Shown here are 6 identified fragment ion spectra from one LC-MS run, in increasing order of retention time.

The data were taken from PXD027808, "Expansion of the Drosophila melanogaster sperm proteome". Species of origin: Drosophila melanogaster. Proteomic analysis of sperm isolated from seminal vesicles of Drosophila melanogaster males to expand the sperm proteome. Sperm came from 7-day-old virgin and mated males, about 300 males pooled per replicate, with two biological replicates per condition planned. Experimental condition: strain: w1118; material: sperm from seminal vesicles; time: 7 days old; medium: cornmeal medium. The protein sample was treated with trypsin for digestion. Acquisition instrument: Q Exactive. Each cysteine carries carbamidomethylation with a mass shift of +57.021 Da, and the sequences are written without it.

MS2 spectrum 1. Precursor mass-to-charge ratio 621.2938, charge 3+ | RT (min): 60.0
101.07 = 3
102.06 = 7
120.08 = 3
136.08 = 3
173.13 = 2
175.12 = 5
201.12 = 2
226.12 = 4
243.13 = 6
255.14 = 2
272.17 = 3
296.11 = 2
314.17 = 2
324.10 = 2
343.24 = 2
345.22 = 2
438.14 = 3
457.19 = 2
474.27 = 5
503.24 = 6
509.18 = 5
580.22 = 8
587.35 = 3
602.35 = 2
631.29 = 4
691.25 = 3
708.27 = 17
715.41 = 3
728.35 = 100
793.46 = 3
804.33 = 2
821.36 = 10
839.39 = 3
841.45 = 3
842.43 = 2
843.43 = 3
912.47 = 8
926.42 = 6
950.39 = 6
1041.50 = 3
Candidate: CYNAAQLEALPQCAPR 99%
Elemental formula: C78H124N24O25S2; Backbone bonds with an ion: 13 of 15; Precursor neutral mass: 1860.860 Da; Order taken from the database: C1-Y2, C13-A14
Peak labels: 101.07 is imm. Q; 102.06 is imm. E; 136.08 is imm. Y; 175.12 is y1; 226.12 is int. PQ; 243.13 is int. LE; 255.14 is y2-NH3; 272.17 is y2; 296.11 is a2; 314.17 is int. LEA; 324.10 is b2; 438.14 is b3; 457.19 is int. PQCA; 503.24 is y4; 509.18 is b4; 580.22 is b5; 631.29 is y5; 691.25 is b6-NH3; 708.27 is b6; 728.35 is y6; 804.33 is b7-NH3; 821.36 is b7; 841.45 is y7; 912.47 is y8; 950.39 is b8; 1041.50 is y9

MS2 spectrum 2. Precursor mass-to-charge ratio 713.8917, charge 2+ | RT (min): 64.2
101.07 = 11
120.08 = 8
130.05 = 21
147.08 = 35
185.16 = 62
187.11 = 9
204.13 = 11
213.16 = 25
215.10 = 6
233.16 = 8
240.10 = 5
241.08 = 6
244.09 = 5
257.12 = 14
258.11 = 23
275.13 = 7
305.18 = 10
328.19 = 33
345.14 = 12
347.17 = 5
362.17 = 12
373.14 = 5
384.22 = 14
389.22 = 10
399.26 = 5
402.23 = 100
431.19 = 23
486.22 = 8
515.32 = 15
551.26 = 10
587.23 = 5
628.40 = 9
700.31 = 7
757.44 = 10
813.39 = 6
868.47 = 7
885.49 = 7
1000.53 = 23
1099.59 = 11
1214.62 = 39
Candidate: IVDVDQELLPTGK 99%
Elemental formula: C63H107N15O22; Backbone bonds with an ion: 9 of 12; Precursor neutral mass: 1425.769 Da; Order taken from the database: I1-V2, D5-Q6, G12-K13
Peak labels: 101.07 is imm. Q; 185.16 is a2; 187.11 is y2-NH3; 204.13 is y2; 213.16 is b2; 215.10 is int. VD; 240.10 is int. QE-H2O; 244.09 is int. DQ; 258.11 is int. QE; 305.18 is y3; 328.19 is b3; 373.14 is int. DQE; 384.22 is y4-H2O; 402.23 is y4; 486.22 is int. DQEL; 515.32 is y5; 628.40 is y6; 757.44 is y7; 868.47 is y8-NH3; 1000.53 is y9; 1099.59 is y10; 1214.62 is y11

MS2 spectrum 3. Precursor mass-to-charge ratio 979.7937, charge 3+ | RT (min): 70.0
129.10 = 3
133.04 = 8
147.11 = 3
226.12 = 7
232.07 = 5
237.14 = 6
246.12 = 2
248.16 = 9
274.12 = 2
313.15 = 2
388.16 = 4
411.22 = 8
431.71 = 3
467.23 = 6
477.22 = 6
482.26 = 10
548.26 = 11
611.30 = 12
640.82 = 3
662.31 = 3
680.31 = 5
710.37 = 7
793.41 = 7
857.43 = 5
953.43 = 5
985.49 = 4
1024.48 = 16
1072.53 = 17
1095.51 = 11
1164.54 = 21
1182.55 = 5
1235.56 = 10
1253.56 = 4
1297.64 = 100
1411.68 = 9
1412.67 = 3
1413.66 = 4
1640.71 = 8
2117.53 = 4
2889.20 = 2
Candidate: VHPM[+15.9949]AQLCAASACLNPQSQFVEAYTK 99%
Elemental formula: C126H197N35O40S3; Backbone bonds with an ion: 19 of 25; Precursor neutral mass: 2936.359 Da; Order taken from the database: V1-H2, P3-Q6, C13-L14, P16-Q17
Peak labels: 129.10 is y1-H2O; 133.04 is imm. C(cam); 147.11 is y1; 226.12 is int. PQ; 232.07 is int. CA; 237.14 is b2; 246.12 is int. LC-CO; 248.16 is y2; 274.12 is int. LC; 313.15 is int. PQS; 388.16 is int. CLN; 411.22 is y3; 477.22 is b8++; 482.26 is y4; 548.26 is b10++; 611.30 is y5; 640.82 is y11-NH3++; 662.31 is b6-H2O; 680.31 is b6; 710.37 is y6; 793.41 is b7; 857.43 is y7; 953.43 is b8; 985.49 is y8; 1024.48 is b9; 1072.53 is y9; 1095.51 is b10; 1164.54 is b11-H2O; 1182.55 is b11; 1235.56 is b12-H2O; 1253.56 is b12; 1297.64 is y11; 1411.68 is y12; 1640.71 is b15

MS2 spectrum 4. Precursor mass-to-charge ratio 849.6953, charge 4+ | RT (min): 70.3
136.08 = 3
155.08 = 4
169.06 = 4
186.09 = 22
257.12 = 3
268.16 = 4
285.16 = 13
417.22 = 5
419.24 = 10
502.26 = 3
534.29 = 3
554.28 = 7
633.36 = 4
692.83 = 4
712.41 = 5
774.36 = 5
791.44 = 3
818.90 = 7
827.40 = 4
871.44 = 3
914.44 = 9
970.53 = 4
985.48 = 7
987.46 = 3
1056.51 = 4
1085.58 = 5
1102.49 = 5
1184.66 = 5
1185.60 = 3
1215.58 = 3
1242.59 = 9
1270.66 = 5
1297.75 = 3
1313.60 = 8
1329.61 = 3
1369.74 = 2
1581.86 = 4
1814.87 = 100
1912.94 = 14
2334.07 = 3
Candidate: GQVITIDKDGKDVIVPGLYAAGEAASSSVHGANR 90%
Elemental formula: C146H239N43O50; Backbone bonds with an ion: 15 of 33; Precursor neutral mass: 3394.752 Da; Order taken from the database: G1-Q2, I4-D9, G10-D12, I14-V15, P16-L18, G22-E23, S27-V29, G31-R34
Peak labels: 136.08 is imm. Y; 155.08 is int. PG; 169.06 is b2-NH3; 186.09 is b2; 268.16 is int. PGL; 285.16 is b3; 417.22 is y4; 419.24 is b8-H2O++; 502.26 is int. PGLYA; 554.28 is y5; 692.83 is y15++; 774.36 is y16++; 791.44 is b15++; 827.40 is y8; 914.44 is y9; 970.53 is b9; 985.48 is y10; 1056.51 is y11; 1242.59 is y13; 1270.66 is b12; 1369.74 is b13; 1814.87 is y19

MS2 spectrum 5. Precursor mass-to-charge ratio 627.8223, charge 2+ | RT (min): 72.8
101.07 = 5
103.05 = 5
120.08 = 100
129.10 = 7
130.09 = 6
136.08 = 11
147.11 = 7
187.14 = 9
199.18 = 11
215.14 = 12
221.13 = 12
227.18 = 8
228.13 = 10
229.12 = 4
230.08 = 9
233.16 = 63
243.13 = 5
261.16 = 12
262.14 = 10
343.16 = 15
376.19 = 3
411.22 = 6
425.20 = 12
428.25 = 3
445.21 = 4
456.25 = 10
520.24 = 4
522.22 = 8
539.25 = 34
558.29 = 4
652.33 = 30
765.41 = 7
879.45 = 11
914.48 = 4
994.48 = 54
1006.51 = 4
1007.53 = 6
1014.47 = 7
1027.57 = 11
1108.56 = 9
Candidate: FLDNLINYDK 99%
Elemental formula: C58H87N13O18; Backbone bonds with an ion: 8 of 9; Precursor neutral mass: 1253.630 Da; Order taken from the database: F1-L2
Peak labels: 120.08 is imm. F; 129.10 is y1-H2O; 130.09 is y1-NH3; 136.08 is imm. Y; 147.11 is y1; 199.18 is int. LI-CO; 227.18 is int. LI; 228.13 is int. NL; 229.12 is int. LD; 230.08 is int. DN; 233.16 is a2; 261.16 is b2; 262.14 is y2; 343.16 is int. LDN; 376.19 is b3; 425.20 is y3; 456.25 is int. LDNL; 522.22 is y4-NH3; 539.25 is y4; 652.33 is y5; 765.41 is y6; 879.45 is y7; 994.48 is y8

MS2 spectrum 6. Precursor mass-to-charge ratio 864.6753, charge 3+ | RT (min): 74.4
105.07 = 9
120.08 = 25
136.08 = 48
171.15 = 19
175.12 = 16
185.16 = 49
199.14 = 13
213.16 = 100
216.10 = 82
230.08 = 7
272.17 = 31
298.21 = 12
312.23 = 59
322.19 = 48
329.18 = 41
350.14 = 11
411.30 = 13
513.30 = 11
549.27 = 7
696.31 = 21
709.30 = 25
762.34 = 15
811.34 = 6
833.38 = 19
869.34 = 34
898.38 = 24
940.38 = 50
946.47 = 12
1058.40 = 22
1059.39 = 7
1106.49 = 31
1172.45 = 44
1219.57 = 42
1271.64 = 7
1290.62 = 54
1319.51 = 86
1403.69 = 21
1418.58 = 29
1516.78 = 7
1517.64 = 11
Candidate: YDAFMGYGPSVEDGYACCYNPR 90%
Elemental formula: C113H154N28O37S3; Backbone bonds with an ion: 7 of 21; Precursor neutral mass: 2591.004 Da; Order taken from the database: Y1-A3, F4-Y15, Y19-N20
Peak labels: 120.08 is imm. F; 136.08 is imm. Y; 175.12 is y1; 272.17 is y2; 350.14 is b3; 549.27 is y4; 709.30 is y5; 869.34 is y6; 940.38 is y7
Another precursor seems to contribute: LVVVFNCSDQMDFR (2+), giving 213.16 is b2; 312.23 is b3; 322.19 is y2; 411.30 is b4; 696.31 is y5; 811.34 is y6; 1058.40 is y8; 1319.51 is y10; 1418.58 is y11; 1517.64 is y12